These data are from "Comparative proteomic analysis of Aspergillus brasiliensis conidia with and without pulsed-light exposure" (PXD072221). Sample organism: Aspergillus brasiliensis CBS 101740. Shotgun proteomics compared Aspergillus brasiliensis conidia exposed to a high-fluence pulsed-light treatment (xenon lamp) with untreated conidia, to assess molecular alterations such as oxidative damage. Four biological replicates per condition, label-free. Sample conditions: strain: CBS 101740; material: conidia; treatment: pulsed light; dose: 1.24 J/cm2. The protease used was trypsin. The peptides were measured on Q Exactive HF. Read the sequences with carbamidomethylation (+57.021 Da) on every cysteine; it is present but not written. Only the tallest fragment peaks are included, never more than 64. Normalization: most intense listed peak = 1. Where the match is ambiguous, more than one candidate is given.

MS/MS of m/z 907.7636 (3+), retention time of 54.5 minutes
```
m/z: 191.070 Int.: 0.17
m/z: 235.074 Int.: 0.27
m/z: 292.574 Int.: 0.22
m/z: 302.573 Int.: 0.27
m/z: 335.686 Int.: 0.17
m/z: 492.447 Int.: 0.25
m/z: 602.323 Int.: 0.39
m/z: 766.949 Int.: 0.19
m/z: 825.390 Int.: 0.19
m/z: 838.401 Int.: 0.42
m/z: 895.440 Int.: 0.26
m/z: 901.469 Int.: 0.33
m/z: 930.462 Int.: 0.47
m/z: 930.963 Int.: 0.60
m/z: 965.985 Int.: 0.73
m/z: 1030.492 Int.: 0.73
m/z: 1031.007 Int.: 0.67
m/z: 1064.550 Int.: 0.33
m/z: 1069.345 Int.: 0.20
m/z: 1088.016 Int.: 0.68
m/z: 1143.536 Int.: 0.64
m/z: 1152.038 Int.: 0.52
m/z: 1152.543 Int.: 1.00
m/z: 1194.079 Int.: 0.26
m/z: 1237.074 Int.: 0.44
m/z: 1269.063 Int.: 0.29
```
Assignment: LASM[Oxidation]QDEAAIYREYYGIEPQTTR
Probability correct: 0.90
Monoisotopic mass: 2720.2752 Da; Mass error: -2.3 ppm; Bonds covered: 10 of 22; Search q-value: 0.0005; Protein match: Eisosome protein 1 (ASPBRDRAFT_45014, A0A1L9UGF9); Protein positions: 289-311; Precursor neutral mass: 2720.269 Da; Order not fixed by the main ion series: L1-A2, S3-M4, A9-I10, Y11-Y14, G16-E18, P19-R23
Interpreted peaks: y5 602.323; y8 901.469; y9 1064.550; y13²⁺ 838.401; y15²⁺ 930.462; y16²⁺ 965.985; y17²⁺ 1030.492; y18²⁺ 1088.016; y19²⁺ 1152.038; y21²⁺ 1269.063; y19-NH3²⁺ 1143.536; y21-CH4SO²⁺ 1237.074; internal SM[Oxidation] 235.074; y15²⁺ iso1 930.963; y19²⁺ iso1 1152.543